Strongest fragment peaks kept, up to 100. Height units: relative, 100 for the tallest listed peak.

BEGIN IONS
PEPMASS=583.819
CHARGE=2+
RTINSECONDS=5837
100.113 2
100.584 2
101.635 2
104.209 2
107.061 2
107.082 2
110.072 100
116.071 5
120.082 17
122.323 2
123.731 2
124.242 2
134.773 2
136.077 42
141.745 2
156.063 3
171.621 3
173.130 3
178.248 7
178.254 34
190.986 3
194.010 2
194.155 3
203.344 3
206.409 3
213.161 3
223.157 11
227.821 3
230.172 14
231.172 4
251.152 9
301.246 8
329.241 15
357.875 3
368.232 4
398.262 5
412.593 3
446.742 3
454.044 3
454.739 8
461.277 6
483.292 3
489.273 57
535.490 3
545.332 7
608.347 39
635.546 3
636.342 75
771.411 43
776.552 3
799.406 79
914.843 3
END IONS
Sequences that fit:
1. [TMT6plex]-VC[Carbamidomethyl]FYHLV	80%
Neutral mass: 1165.623 Da
Peak identities: {"y2": 231.172, "y3": 368.232, "b1": 329.241, "b2": 489.273, "b3": 636.342, "b4": 799.406, "y2-H2O": 213.161, "a1": 301.246, "a2": 461.277, "a3": 608.347, "a4": 771.411, "HL-CO internal": 223.157, "HL internal": 251.152, "immonium H": 110.072, "immonium F": 120.082, "immonium Y": 136.077, "cleaved tag": 230.172}

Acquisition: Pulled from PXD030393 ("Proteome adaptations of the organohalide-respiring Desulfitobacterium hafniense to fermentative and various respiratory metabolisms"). The sample derives from Desulfitobacterium hafniense DCB-2. Sample details: strain: DCB-2; material: cells; extract: OFF-Gel peptide fraction; fraction: 09. The peptides come from proteins digested with trypsin. The fragmentation method was HCD, and the measurements were made on Orbitrap Fusion Lumos.